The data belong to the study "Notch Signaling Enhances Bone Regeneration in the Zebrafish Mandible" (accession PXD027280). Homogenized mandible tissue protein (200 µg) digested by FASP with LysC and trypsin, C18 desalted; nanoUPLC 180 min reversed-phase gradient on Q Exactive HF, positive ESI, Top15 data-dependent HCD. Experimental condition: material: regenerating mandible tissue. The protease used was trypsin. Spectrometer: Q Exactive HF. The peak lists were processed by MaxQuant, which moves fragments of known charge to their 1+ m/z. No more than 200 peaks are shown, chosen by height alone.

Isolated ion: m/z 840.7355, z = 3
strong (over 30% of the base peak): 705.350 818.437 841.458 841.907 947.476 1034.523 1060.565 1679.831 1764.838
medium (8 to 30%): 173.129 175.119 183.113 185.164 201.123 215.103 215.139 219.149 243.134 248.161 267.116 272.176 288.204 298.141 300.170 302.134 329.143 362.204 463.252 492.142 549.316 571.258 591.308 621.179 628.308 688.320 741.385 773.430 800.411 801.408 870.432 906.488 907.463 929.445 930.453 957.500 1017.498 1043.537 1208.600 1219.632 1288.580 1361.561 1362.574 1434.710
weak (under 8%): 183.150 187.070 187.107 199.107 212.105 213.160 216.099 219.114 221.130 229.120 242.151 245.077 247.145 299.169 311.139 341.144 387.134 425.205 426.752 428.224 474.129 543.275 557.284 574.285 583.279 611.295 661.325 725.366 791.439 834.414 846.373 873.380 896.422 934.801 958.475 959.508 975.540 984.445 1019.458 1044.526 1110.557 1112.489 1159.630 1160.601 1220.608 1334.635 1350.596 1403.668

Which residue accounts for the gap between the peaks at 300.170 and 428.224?
The step is 128.054; glutamine (Q) has residue mass 128.059 and matches it.

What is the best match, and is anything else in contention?
LWQEAIESC(+57.02)DEVLELNQTNTK
Certainty: firm, 99%

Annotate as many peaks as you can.
947.476 → y8
1060.565 → y9
705.350 → y6
818.437 → y7
628.308 → b5
741.385 → b6
463.252 → y4
300.170 → b2
870.432 → b7
243.134 → internal IE
1361.561 → b11
362.204 → y3
1043.537 → y9-NH3
215.139 → internal IE-CO
272.176 → a2
248.161 → y2
1362.574 → b11+i
930.453 → y8-NH3
329.143 → internal QEA
801.408 → y7-NH3
492.142 → internal ESC(+57.02)D
591.308 → y5
185.164 → internal VL-CO
688.320 → y6-NH3
800.411 → y7-H2O
216.099 → internal TN
213.160 → internal VL
1159.630 → y10
428.224 → b3
245.077 → internal DE
574.285 → y5-NH3